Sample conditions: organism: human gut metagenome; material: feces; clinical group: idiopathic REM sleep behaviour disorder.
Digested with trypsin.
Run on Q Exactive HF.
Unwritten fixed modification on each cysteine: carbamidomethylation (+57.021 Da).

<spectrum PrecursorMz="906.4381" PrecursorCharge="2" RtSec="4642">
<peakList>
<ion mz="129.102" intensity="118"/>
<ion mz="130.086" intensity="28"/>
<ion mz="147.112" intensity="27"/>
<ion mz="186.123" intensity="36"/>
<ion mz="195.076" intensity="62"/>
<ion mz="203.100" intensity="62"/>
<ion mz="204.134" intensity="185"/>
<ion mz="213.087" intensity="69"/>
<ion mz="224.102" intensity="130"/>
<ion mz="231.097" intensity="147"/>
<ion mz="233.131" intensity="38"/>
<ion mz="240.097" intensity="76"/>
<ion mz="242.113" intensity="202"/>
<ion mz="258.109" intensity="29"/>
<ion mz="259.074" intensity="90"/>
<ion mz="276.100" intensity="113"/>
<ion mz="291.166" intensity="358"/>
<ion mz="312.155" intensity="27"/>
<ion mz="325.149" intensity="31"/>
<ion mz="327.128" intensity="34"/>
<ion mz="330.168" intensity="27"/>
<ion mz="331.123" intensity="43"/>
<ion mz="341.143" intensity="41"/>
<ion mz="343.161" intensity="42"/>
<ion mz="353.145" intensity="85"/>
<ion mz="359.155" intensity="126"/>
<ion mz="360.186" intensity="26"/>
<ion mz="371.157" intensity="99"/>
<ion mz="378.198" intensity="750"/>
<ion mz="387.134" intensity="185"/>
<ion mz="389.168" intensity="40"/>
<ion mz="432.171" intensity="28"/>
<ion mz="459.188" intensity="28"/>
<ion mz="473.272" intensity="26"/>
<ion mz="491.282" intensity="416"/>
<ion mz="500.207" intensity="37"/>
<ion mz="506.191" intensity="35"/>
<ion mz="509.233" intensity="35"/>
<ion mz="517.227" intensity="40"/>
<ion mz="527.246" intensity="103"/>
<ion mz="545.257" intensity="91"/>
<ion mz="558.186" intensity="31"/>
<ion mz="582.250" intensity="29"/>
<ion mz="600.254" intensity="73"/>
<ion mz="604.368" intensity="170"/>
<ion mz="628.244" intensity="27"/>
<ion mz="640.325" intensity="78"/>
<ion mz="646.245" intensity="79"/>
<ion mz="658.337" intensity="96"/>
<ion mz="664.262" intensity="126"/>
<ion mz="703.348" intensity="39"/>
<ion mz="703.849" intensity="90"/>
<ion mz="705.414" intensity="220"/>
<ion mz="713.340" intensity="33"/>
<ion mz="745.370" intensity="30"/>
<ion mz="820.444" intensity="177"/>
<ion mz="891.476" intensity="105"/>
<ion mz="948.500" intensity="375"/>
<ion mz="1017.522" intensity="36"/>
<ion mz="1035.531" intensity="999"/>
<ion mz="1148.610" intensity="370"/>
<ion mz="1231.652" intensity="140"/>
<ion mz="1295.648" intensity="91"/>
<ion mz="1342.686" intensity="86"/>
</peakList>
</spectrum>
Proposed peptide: ASTEQM(ox)ISGADTLLSSGK
Reliability: confident
Alternatives: none in contention
Explained intensity: 80%; Backbone bonds with an ion: 14 of 17; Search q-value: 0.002; Measured neutral mass: 1810.862 Da
Explained peaks: y11 (1035.531), y4 (378.198), y5 (491.282), y10 (948.500), y12 (1148.610), y3 (291.166), y7 (705.414), b3-H2O (242.113), y2 (204.134), y8 (820.444), y6 (604.368), internal-TE (231.097), y13-CH4SO (1231.652), b6 (664.262), internal-TEQ (359.155), y1-H2O (129.102), internal-QM(ox) (276.100), y9 (891.476), b4-H2O (371.157), y13 (1295.648), y14-NH3^2 (703.849), b6-H2O (646.245), internal-EQ-H2O (240.097), internal-TE-H2O (213.087), internal-SGAD (331.123), internal-TEQ-H2O (341.143), b5 (517.227), b4 (389.168), y14-H2O^2 (703.348), y2-H2O (186.123), y11-H2O (1017.522), internal-TEQM(ox) (506.191), internal-EQ (258.109), y1-NH3 (130.086), y1 (147.112), internal-DTL (330.168), internal-DTL-H2O (312.155), y5-H2O (473.272), y4-H2O (360.186)